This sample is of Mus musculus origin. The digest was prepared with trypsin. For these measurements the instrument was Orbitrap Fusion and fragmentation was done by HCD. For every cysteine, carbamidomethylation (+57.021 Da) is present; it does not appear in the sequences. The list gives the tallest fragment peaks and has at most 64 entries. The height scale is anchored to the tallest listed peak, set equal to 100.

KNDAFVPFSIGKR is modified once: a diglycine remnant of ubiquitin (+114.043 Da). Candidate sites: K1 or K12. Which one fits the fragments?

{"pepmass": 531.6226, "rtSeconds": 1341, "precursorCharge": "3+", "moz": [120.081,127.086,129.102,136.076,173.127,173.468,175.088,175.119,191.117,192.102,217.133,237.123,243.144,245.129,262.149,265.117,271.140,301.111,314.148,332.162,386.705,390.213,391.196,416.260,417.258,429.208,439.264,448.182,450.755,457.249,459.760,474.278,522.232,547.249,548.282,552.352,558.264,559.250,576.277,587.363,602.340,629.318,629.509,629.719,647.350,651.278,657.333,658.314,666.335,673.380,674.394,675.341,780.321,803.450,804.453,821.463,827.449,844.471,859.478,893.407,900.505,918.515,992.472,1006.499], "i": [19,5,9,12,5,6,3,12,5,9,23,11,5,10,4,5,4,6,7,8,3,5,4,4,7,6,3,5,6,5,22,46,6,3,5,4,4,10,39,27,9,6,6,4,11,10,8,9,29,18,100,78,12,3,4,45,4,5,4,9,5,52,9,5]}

Localized to K12: KNDAFVPFSIGK[+114.0429]R. The site that agrees with y5 at 674.394, b6 at 675.341 and y7 at 918.515 is K12 and not K1.

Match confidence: very high
Peaks accounted for:
120.081 → immonium F
175.119 → y1
217.133 → int. PF-CO
243.144 → b2
245.129 → int. PF
301.111 → int. NDA
314.148 → int. PFS-H2O
332.162 → int. PFS
386.705 → b7(2+)
417.258 → y2
429.208 → b4
448.182 → int. NDAF
450.755 → y7-H2O(2+)
457.249 → y3-NH3
459.760 → y7(2+)
474.278 → y3
548.282 → a5
558.264 → b5-H2O
559.250 → b5-NH3
576.277 → b5
587.363 → y4
647.350 → a6
657.333 → b6-H2O
658.314 → b6-NH3
674.394 → y5
675.341 → b6
803.450 → y6-H2O
821.463 → y6
900.505 → y7-H2O
918.515 → y7
1006.499 → b9